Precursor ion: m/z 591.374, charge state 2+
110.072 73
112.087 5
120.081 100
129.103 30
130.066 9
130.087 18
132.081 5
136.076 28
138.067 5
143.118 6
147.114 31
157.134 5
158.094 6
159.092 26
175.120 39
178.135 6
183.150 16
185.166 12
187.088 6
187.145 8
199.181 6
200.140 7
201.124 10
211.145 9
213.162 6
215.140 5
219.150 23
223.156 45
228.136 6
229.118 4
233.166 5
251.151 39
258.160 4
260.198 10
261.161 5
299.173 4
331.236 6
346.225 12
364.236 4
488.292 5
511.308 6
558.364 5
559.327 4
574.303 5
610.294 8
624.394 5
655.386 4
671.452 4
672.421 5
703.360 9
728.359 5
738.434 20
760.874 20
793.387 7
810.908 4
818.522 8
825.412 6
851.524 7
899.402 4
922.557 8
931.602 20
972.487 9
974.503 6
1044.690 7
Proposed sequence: HLLFLNLAIK
Certainty: high, 99%
PTMs: none; Molecular formula: C58H96N14O12; Calculated mass: 1180.7332 Da; Matched intensity: 58%; Backbone bonds with an ion: 9 of 9; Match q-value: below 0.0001; Stretches of unproven order: none
Marked peaks:
| m/z | ion |
|---|---|
| 110.072 | immonium H |
| 120.081 | immonium F |
| 129.103 | y1-H2O+ |
| 130.087 | y1-NH3+ |
| 147.114 | y1+ |
| 200.140 | internal-LN-CO |
| 223.156 | a2+ |
| 228.136 | internal-LN |
| 233.166 | internal-LF-CO |
| 251.151 | b2+ |
| 260.198 | y2+ |
| 261.161 | internal-LF |
| 299.173 | internal-NLA |
| 331.236 | y3+ |
| 346.225 | b3-H2O+ |
| 364.236 | b3+ |
| 488.292 | internal-LFLN |
| 511.308 | b4+ |
| 558.364 | y5+ |
| 624.394 | b5+ |
| 671.452 | y6+ |
| 738.434 | b6+ |
| 818.522 | y7+ |
| 851.524 | b7+ |
| 922.557 | b8+ |
| 931.602 | y8+ |
| 1044.690 | y9+ |

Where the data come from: Cleavage enzyme: trypsin. Fragmentation = HCD.